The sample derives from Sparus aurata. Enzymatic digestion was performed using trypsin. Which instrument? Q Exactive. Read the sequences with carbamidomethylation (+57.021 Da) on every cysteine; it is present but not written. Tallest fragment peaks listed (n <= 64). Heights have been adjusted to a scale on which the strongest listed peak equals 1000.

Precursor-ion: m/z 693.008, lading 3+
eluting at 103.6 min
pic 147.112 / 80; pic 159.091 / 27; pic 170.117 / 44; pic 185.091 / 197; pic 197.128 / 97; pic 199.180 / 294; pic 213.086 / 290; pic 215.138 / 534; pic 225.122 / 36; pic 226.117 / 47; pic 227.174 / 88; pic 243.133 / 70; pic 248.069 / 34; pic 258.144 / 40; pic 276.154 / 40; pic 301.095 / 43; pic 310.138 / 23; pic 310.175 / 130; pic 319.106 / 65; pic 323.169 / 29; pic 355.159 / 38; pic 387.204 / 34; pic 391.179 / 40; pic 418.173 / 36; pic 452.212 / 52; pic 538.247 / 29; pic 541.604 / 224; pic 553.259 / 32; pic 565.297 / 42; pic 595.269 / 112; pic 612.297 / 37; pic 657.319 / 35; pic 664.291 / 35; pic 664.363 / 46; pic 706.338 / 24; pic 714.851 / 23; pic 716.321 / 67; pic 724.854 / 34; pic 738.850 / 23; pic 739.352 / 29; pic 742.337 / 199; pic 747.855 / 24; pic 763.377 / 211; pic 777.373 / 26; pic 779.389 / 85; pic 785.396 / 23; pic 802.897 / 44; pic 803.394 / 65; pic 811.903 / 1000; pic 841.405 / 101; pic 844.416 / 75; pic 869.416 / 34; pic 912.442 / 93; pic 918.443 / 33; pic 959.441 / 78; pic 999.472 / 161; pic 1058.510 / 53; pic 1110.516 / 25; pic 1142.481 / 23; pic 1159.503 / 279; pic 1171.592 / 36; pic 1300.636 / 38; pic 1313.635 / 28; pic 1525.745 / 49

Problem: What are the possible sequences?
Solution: EIPDPPQELVDKYNEYK
Assignment confidence: 99%

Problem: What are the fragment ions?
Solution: 147.11 y1, 185.09 int(PD-CO), 213.09 int(PD), 215.14 a2, 225.12 b2-H2O, 226.12 int(PQ), 243.13 b2, 310.14 int(PDP), 310.18 y2, 323.17 int(PPQ), 355.16 int(PQE), 452.21 int(PPQE), 553.26 y4, 565.30 int(PPQEL), 612.30 y15+++, 664.29 int(PDPPQE), 664.36 int(PPQELV), 706.34 y11-NH3++, 714.85 y11++, 716.32 y5, 763.38 y12++, 777.37 b7, 802.90 y13-H2O++, 803.39 y13-NH3++, 811.90 y13++, 844.42 y6, 869.42 y14++, 959.44 y7, 1058.51 y8, 1171.59 y9, 1300.64 y10, 1525.75 y12